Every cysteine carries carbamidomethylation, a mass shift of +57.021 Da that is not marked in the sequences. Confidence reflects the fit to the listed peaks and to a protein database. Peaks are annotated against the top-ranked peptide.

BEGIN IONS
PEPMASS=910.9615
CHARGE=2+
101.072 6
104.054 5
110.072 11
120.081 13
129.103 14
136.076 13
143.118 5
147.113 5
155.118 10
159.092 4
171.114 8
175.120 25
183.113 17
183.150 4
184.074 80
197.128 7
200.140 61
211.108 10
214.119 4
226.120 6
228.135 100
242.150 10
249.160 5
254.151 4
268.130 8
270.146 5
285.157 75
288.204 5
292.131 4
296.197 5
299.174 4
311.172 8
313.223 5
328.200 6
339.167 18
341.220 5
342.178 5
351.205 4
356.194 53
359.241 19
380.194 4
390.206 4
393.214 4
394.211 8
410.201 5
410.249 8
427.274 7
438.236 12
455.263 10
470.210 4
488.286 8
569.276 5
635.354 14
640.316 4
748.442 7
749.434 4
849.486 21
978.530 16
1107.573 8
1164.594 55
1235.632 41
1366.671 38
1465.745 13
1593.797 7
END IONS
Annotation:
175.120: y1
288.204: y2
359.241: y3
488.286: y4
635.354: y5
748.442: y6
849.486: y7
978.530: y8
1107.573: y9
1164.594: y10
1235.632: y11
1366.671: y12
1465.745: y13
1593.797: y15
228.135: b2
285.157: b3
356.194: b4
455.263: b5
211.108: b2-NH3
268.130: b3-NH3
339.167: b4-NH3
438.236: b5-NH3
569.276: b6-NH3
640.316: b7-NH3
200.140: a2
328.200: a4
143.118: int. LG-CO
171.114: int. LG
242.150: int. LGA
341.220: int. LGAV
390.206: int. LFE
104.054: imm(M)
120.081: imm(F)
Sequence: NLGAVMAGEETLFEAIR - 99%
Modifications: none | Theoretical neutral mass: 1819.9138 Da | Share of listed intensity explained: 72% | Bonds covered: 15 of 16 | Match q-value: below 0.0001 | From protein: Large ribosomal subunit protein uL1m (mrpl1, Q1K699) | Measured neutral mass: 1819.908 Da | Residues whose order the peaks leave open: N1-L2

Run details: The biological material was derived from Neurospora crassa. The digest was prepared with trypsin. The experiment used Q Exactive as its mass spectrometer.